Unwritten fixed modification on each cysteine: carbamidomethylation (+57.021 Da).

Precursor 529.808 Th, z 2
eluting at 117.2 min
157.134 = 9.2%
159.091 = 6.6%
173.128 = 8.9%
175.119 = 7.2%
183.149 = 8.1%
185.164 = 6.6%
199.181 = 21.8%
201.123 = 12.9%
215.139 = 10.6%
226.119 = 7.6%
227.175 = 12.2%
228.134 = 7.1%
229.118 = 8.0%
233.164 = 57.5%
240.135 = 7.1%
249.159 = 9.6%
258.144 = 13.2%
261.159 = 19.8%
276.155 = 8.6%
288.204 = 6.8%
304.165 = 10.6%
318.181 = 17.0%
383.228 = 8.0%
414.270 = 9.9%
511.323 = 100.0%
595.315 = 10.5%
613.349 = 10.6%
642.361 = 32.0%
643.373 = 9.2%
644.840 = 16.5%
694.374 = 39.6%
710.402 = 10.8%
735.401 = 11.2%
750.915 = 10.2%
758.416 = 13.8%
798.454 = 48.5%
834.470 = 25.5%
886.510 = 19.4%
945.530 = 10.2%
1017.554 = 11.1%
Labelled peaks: 233.16 a2; 261.16 b2; 304.17 int FGV; 318.18 b3; 414.27 y4; 511.32 y5; 642.36 y6; 798.45 y8; 945.53 y9
Proposed sequence: LFGVMPPIGK, 0.99
Mods: none | Formula: C51H83N11O11S | Bond coverage: 6 of 9 | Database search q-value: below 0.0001 | From protein: Uncharacterized protein aq_1854 (aq_1854, O67706) | Organism: Aquifex aeolicus

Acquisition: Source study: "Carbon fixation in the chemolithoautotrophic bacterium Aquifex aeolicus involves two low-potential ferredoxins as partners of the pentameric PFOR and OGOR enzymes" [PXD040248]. The sample was taken from Aquifex aeolicus. Cells lysed, total soluble and membrane proteins solubilised in 5% SDS, trypsin digested on S-Trap micro columns; nano-LC C18 (EASY-spray) on Q Exactive Plus, top-10 data-dependent acquisition, Proteome Discoverer/Sequest search. The sample: strain: VF5; material: cells; medium: SME mineral medium with thiosulfate under H2/CO2; time: late exponential phase; extract: total protein extract (5% SDS), S-Trap digestion. Cleavage enzyme: trypsin. Fragmentation used: HCD.